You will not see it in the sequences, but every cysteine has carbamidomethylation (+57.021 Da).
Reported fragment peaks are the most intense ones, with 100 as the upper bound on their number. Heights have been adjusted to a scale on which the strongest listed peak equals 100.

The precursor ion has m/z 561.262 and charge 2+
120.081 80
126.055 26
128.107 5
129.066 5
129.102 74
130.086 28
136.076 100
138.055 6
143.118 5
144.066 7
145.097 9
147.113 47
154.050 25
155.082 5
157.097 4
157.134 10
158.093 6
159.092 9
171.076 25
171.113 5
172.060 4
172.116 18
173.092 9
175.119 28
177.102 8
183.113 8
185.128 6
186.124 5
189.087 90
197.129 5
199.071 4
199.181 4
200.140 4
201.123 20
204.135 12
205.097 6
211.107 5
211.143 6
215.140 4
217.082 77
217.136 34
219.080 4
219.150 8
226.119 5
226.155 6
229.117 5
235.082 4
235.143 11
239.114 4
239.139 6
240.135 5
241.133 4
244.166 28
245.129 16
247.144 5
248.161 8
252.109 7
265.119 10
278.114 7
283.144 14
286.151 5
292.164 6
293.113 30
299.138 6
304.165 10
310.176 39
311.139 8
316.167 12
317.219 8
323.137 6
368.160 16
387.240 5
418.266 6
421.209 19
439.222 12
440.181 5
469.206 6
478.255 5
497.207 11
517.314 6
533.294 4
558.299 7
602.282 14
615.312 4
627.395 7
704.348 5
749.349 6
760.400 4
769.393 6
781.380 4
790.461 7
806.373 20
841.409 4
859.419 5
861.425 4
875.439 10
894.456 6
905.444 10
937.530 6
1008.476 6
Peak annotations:
mz,ion
147.113,y1+ +K
310.176,y2+ +Y
439.222,y3+ +E
602.282,y4+ +Y
749.349,y5+ +F
806.373,y6+ +G
905.444,y7+ +V
217.082,b2+ +SE
129.102,y1-H2O+
130.086,y1-NH3+
292.164,y2-H2O+
421.209,y3-H2O+
199.071,b2-H2O+
189.087,a2+
157.097,internal VG
177.102,internal GF-CO
201.123,internal EV-CO
205.097,internal GF
211.107,internal EV-H2O
229.117,internal EV
265.119,internal YE-CO
283.144,internal FY-CO
293.113,internal YE
304.165,internal VGF
311.139,internal FY
368.160,internal GFY
440.181,internal FYE
497.207,internal GFYE
120.081,imm. F
136.076,imm. Y
First choice: SEVGFYEYK (secure, 99%)
Matched intensity: 57% | Source protein: Methyl-accepting chemotaxis protein (TDE_1009, Q73NZ1) | Neutral mass: 1120.509 Da
Probable second peptide in the scan: VYYYDTGLK, charge 2, m/z 561.28; its peaks: y3+ 317.219, y4+ 418.266, y5+ 533.294, y7+ 859.419

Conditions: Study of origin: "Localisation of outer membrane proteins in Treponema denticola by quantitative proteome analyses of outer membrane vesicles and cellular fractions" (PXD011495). Organism(s): Treponema denticola ATCC 35405. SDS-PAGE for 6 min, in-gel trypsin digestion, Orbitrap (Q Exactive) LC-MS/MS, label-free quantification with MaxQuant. The sample: strain: ATCC 35405. Cleavage enzyme: trypsin. Spectra from Q Exactive.